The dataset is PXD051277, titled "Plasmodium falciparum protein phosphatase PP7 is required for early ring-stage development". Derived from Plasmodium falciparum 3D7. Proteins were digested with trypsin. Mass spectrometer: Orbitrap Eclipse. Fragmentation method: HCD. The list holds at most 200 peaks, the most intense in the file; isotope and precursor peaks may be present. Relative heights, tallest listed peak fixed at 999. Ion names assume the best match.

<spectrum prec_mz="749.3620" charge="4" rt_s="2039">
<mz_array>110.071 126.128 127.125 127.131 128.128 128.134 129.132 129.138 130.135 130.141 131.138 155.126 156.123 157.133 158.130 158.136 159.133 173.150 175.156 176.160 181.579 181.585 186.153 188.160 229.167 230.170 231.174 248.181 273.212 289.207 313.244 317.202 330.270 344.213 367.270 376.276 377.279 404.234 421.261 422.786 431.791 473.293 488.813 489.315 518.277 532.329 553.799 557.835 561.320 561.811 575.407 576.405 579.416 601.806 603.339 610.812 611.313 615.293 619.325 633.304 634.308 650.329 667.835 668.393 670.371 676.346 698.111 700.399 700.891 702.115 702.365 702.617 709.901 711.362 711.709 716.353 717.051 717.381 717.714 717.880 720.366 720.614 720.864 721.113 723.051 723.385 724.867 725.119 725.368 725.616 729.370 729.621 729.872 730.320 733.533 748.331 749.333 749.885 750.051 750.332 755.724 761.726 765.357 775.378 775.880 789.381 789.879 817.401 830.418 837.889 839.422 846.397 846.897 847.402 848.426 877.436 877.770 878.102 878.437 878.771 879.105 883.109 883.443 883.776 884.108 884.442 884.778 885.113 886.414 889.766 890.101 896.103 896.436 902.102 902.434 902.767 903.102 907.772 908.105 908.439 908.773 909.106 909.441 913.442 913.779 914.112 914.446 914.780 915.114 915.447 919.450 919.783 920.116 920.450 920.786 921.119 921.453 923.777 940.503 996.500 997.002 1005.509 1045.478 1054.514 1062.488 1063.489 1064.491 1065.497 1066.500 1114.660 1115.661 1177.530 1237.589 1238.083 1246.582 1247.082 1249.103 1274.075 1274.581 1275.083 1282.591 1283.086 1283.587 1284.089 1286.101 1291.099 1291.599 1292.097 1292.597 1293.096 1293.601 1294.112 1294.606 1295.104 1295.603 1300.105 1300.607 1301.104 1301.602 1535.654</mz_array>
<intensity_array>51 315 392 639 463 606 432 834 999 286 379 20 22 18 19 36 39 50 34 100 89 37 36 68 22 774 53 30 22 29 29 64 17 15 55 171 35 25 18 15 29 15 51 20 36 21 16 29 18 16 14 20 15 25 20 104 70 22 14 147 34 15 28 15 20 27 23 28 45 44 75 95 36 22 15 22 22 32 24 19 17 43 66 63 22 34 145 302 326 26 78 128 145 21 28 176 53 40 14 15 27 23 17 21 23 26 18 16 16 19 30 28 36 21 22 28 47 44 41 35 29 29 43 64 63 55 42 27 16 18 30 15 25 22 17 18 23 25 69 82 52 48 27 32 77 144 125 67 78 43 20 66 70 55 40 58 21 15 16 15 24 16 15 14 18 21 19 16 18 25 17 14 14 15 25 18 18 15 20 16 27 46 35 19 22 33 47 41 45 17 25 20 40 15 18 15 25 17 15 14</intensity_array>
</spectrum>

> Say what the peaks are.
tag reporter	126.13
tag reporter	127.13
tag reporter	127.13
tag reporter	128.13
tag reporter	128.13
tag reporter	129.13
tag reporter	129.14
tag reporter	130.14
tag reporter	130.14
tag reporter	131.14
tag ion	230.17
tag ion 13C	231.17
a1	289.21
b1	317.20
y2²⁺	367.27
y1	376.28
y1 13C	377.28
b2	404.23
y3-H2O²⁺	422.79
y3²⁺	431.79
y4²⁺	488.81
y4²⁺ 13C	489.32
b3	518.28
b7-H2O²⁺	601.81
y6-H3PO4²⁺	603.34
b7²⁺	610.81
b7²⁺ 13C	611.31
b4-H2O	615.29
b4	633.30
b4 13C	634.31
b8²⁺	667.84
NDDK(tmt) internal	702.37
b5-H2O	730.32
y2	733.53
y8-NH3²⁺	765.36
b10²⁺	789.38
b10²⁺ 13C	789.88
b11-NH3²⁺	837.89
b11²⁺	846.40
b11²⁺ 13C	846.90
b11²⁺ 13C2	847.40

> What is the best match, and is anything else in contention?
(tmt)-SSNDDK(tmt)DNNENC(cam)S(ph)NEK(tmt)K(tmt)
Conf.: 99%

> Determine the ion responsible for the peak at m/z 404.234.
The peak at m/z 404.234 is assigned to b2, which represents the first 2 residues (SS), charge 1+.